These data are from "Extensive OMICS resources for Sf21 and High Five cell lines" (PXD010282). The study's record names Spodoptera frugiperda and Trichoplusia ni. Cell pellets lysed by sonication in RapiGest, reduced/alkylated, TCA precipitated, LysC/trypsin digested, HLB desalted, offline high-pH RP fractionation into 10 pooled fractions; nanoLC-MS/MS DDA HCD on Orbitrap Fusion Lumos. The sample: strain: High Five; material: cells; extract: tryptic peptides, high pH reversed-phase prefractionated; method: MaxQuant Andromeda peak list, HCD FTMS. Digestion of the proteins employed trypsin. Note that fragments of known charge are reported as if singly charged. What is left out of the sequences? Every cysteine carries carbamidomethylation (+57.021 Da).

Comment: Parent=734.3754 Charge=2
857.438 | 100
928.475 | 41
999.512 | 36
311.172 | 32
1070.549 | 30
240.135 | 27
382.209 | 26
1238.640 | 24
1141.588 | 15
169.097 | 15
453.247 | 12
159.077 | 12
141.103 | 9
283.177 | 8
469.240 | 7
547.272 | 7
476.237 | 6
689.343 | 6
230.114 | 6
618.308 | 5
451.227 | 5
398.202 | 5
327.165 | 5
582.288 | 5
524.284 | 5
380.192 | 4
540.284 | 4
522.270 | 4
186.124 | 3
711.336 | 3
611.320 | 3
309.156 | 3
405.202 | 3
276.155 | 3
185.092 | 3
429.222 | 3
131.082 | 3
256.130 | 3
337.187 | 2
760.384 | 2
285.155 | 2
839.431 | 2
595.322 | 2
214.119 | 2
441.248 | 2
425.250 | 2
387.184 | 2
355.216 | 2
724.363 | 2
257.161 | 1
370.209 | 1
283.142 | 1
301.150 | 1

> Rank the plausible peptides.
* SAAPAAAAPAAAAAEEK	99%

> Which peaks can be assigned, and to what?
276.155: y2
405.202: y3
476.237: y4
547.272: y5
618.308: y6
689.343: y7
760.384: y8
857.438: y9
429.222: y9++
928.475: y10
999.512: y11
1070.549: y12
1141.588: y13
1238.640: y14
159.077: b2
230.114: b3
327.165: b4
398.202: b5
469.240: b6
540.284: b7
611.320: b8
387.184: y3-H2O
839.431: y9-H2O
309.156: b4-H2O
380.192: b5-H2O
451.227: b6-H2O
522.270: b7-H2O
131.082: a2
370.209: a5
441.248: a6
141.103: internal-AP-CO
169.097: internal-AP
214.119: internal-AAA
240.135: internal-AAP
285.155: internal-AAAA
311.172: internal-AAPA
382.209: internal-PAAAA
453.247: internal-PAAAAA

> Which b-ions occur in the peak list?
b2, b3, b4, b5, b6, b7 and b8.

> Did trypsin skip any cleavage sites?
None present.

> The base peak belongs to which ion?
The peak at m/z 857.438 is the ion y9, which here means the last 9 residues (PAAAAAEEK), charge 1+.